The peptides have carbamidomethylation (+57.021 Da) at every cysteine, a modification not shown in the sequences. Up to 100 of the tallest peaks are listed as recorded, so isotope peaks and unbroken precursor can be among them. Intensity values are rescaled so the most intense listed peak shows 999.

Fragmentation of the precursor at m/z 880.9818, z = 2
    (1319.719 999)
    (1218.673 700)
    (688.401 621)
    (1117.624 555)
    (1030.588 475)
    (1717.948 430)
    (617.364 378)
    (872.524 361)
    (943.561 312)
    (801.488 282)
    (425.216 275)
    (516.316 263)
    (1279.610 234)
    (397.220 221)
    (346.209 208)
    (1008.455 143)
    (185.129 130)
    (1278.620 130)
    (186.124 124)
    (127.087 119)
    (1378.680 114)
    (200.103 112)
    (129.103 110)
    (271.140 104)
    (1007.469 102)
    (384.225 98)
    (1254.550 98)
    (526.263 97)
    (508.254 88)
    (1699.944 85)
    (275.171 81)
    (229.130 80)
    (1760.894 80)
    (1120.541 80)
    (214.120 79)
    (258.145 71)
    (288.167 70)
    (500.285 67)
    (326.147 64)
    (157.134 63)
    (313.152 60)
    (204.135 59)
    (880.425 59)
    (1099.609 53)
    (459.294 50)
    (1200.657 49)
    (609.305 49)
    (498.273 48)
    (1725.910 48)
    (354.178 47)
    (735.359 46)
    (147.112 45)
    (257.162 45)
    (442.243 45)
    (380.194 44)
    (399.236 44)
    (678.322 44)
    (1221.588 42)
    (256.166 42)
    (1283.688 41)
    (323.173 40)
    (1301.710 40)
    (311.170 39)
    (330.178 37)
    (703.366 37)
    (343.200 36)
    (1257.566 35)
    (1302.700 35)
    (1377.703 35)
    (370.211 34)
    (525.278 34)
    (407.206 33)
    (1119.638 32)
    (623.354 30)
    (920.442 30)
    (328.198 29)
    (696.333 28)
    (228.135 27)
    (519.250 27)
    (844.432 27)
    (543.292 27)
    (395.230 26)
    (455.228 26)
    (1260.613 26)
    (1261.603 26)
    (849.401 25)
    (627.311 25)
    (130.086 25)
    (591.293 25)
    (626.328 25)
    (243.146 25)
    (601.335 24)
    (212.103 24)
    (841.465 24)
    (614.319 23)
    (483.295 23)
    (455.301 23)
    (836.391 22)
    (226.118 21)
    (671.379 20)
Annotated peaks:
147.112 y1 +K
275.171 y2 +Q
346.209 y3 +A
459.294 y4 +L
516.316 y5 +G
617.364 y6 +T
688.401 y7 +A
801.488 y8 +I
872.524 y9 +A
943.561 y10 +A
1030.588 y11 +S
1117.624 y12 +S
1218.673 y13 +T
1319.719 y14 +T
214.120 b3 +GGV
271.140 b4 +G
442.243 b5 +K[Carbamyl]
543.292 b6 +T
129.103 y1-H2O
130.086 y1-NH3
257.162 y2-H2O
258.145 y2-NH3
328.198 y3-H2O
671.379 y7-NH3
1099.609 y12-H2O
1200.657 y13-H2O
1301.710 y14-H2O
425.216 b5-NH3
525.278 b6-H2O
526.263 b6-NH3
626.328 b7-H2O
627.311 b7-NH3
614.319 b14-H2O++
186.124 a3
243.146 a4
157.134 int AI-CO
185.129 int AI
200.103 int AQ
229.130 int GK[Carbamyl]
256.166 int AAI
330.178 int GK[Carbamyl]T
343.200 int SAAI
370.211 int GLAQ
1302.700 y14-H2O 13C
Candidates, best first:
* GGVGK[Carbamyl]TTSSAAIATGLAQK - 90%
Modifications: carbamylation on K5
Theoretical neutral mass: 1759.9428 Da
Share of listed intensity explained: 67%
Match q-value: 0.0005

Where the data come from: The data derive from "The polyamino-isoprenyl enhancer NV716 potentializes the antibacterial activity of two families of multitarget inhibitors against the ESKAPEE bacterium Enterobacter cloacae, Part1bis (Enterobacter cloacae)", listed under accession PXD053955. The sample derives from Enterobacter cloacae. The proteins had been digested by trypsin. Note that the instrument was Q Exactive Plus. Where isotope peaks gave a fragment's charge, it was converted to its singly charged m/z.